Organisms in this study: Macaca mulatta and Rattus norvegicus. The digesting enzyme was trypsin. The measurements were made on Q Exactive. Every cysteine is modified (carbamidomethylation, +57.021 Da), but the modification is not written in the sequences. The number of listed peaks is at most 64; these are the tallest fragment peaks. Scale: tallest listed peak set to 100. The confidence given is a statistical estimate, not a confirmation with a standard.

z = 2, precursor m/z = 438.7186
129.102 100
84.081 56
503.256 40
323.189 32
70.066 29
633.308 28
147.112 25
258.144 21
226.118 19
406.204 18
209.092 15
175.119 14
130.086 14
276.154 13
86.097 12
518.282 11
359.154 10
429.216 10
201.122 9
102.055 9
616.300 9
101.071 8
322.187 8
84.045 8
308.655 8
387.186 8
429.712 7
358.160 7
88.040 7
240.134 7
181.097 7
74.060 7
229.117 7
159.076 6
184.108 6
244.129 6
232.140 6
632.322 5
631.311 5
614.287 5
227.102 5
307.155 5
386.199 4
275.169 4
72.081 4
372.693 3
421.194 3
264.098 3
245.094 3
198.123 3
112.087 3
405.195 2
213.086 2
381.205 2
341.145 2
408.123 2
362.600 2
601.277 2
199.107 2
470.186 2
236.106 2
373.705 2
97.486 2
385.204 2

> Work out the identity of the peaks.
147.112: y1
276.154: y2
405.195: y3
518.282: y4
633.308: y5
381.205: y6^2+
244.129: b2
359.154: b3
601.277: b5
129.102: y1-18
130.086: y1-17
258.144: y2-18
387.186: y3-18
372.693: y6-17^2+
226.118: b2-18
227.102: b2-17
341.145: b3-18
88.040: a1
429.712: parent-18^2+
358.160: int. DLE
84.045: immonium E-18
84.081: immonium K-17
86.097: immonium L/I
102.055: immonium E

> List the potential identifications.
DKDLEEK
Reliability: 99%

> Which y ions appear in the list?
y1, y2, y3, y4, y5 and y6.